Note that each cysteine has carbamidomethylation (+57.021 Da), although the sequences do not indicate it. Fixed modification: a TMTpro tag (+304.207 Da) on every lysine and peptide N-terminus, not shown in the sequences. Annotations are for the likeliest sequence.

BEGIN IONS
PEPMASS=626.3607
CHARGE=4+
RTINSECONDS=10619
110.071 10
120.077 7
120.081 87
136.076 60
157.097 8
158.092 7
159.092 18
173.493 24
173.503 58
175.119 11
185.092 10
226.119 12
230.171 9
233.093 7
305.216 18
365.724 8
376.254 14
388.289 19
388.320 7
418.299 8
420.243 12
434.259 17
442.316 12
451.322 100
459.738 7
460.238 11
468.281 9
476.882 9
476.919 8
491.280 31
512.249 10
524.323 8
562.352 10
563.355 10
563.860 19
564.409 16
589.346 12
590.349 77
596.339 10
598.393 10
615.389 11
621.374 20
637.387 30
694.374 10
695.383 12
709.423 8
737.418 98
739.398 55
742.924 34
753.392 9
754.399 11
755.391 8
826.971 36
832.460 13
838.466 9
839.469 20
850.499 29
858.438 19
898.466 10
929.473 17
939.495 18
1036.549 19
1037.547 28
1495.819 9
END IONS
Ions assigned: 451.322 [y1 +K], 442.316 [y2++ +K], 563.860 [y4++ +NE], 621.374 [y5++ +D], 742.924 [y7++ +GW], 826.971 [y9++ +PA], 589.346 [y10+++ +I], 420.243 [b1 +D], 491.280 [b2 +A], 590.349 [b3 +V], 737.418 [b4 +F], 850.499 [b5 +I], 562.352 [a3], 709.423 [a4], 226.119 [int PAG], 120.081 [Imm-F], 159.092 [Imm-W], 305.216 [whole tag]
Top candidate: DAVFIPAGWDNEKK
Est. probability: 0.99
Other candidates: none found
Modified residues: only the fixed ones
Molecular formula: C97[13C]21H183N21[15N]6O31
Theoretical neutral mass: 2501.4100 Da
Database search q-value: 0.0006
From protein: Cytoplasmic dynein 1 light intermediate chain 2 (Dync1li2, Q6PDL0)
Position in protein: 306-319
Neutral mass: 2501.414 Da
Further peaks fit a co-eluting peptide: AFTDVPSVQIYSSR/3 at m/z 625.34, with 175.119 [y1], 512.249 [y4], 739.398 [b4], 753.392 [y6], 838.466 [b5], 939.495 [y8], 1036.549 [y9]

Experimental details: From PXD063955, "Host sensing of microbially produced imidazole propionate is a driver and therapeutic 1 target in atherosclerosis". Sample origin: Mus musculus. Peptides were produced with trypsin as the protease. Recorded with HCD fragmentation (instrument: Orbitrap Fusion).